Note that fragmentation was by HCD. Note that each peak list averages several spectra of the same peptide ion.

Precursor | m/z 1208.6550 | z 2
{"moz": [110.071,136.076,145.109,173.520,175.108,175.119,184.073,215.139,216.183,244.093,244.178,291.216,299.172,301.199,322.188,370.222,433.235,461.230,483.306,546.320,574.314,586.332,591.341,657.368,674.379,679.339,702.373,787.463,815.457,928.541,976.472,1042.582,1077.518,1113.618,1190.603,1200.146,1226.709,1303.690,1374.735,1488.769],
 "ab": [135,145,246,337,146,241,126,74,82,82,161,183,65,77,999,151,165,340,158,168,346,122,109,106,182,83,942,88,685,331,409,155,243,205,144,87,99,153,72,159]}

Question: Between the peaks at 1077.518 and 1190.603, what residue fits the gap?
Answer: Here the gap is 113.085, a match for leucine or isoleucine (L/I) with its residue mass of 113.084.

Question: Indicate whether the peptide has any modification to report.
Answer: Yes, it bears an iTRAQ 4-plex tag on the N-terminus and carbamidomethylation on C3.

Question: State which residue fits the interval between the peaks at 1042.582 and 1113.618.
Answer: The step is 71.036; alanine (A) has residue mass 71.037 and matches it.

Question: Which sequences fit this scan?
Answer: [iTRAQ4plex]-VGC[Carbamidomethyl]LQLINALITPAEELDFR
Estimated confidence: confident
Alternatives: none

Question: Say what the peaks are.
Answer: 322.188 -> y2, 702.373 -> b5, 815.457 -> b6, 976.472 -> y8, 574.314 -> b4, 461.230 -> b3, 928.541 -> b7, 145.109 -> whole tag, 1077.518 -> y9, 175.119 -> y1, 1113.618 -> b9, 674.379 -> a5, 546.320 -> a4, 433.235 -> a3, 244.178 -> b1, 1488.769 -> y13, 1042.582 -> b8, 1303.690 -> y11, 1190.603 -> y10, 1226.709 -> b10, 787.463 -> a6, 1200.146 -> prec-NH3++, 679.339 -> y5, 216.183 -> a1, 301.199 -> b2, 215.139 -> IT internal, 1374.735 -> y12, 299.172 -> INA internal